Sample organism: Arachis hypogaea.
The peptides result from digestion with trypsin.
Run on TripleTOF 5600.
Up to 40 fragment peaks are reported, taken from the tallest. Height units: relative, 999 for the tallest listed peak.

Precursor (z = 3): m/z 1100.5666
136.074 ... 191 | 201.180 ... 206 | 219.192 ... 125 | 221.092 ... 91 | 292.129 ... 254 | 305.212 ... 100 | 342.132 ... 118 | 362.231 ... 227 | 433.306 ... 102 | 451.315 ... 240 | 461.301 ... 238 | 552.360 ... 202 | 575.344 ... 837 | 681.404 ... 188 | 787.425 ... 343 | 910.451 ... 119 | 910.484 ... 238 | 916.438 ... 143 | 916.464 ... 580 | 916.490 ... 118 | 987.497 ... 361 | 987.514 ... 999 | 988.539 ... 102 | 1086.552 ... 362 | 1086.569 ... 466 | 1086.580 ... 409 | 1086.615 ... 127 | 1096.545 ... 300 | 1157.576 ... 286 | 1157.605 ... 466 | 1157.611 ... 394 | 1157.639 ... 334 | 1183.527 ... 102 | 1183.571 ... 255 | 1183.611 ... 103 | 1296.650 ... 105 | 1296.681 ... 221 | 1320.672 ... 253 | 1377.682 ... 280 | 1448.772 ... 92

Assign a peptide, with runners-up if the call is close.
[iTRAQ8plex]-GVNPDEAVAYGAAVQGSILSGEGGDETK[iTRAQ8plex]
Posterior probability: 99%
Not ruled out: none

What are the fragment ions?
* 136.074 = imm. Y
* 221.092 = internal YG
* 292.129 = internal AYG
* 305.212 = tag ion
* 362.231 = b1
* 433.306 = a2
* 451.315 = y1
* 461.301 = b2
* 552.360 = y2
* 575.344 = b3
* 681.404 = y3
* 787.425 = b5
* 910.484 = y6
* 916.464 = b6
* 987.497 = b7
* 1086.569 = b8
* 1096.545 = y8
* 1157.611 = b9
* 1183.571 = y9
* 1183.611 = y22-H2O++
* 1296.650 = y10
* 1320.672 = b10
* 1377.682 = b11

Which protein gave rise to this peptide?
Luminal-binding protein (Ahy_B03g064609, A0A444ZZY1), residues 393 to 420 (not unique: other genes encoding it, 3).

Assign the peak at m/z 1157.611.
m/z 1157.611 is due to b9, that is, the first 9 residues (GVNPDEAVA), charge 1+.

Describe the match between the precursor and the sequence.
Taking 1100.5666 as the calculated m/z, the error equals 0.0 ppm.